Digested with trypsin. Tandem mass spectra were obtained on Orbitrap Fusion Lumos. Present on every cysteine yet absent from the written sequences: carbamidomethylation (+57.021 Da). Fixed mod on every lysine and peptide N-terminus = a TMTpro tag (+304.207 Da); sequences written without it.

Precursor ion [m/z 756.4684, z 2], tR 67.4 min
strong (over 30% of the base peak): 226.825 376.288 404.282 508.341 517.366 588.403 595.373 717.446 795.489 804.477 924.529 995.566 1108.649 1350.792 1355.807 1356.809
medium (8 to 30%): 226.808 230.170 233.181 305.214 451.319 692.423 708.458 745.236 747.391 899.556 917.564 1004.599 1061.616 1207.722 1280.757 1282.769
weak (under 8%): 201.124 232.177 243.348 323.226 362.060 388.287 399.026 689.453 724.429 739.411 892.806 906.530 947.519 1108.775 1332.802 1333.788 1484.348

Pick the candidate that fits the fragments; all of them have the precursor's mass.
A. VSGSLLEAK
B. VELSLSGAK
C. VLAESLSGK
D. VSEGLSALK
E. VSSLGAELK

C, namely VLAESLSGK. Matching b and y ions: 4 for A, 4 for B, 16 for C, 4 for D and 4 for E.

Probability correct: 0.99
Identified fragments: 201.124 [internal-SL], 305.214 [cleaved tag], 376.288 [a1], 404.282 [b1], 451.319 [y1], 508.341 [y2], 517.366 [b2], 588.403 [b3], 595.373 [y3], 689.453 [a4], 708.458 [y4], 717.446 [b4], 795.489 [y5], 804.477 [b5], 899.556 [b6-H2O], 917.564 [b6], 924.529 [y6], 995.566 [y7], 1004.599 [b7], 1061.616 [b8], 1108.649 [y8]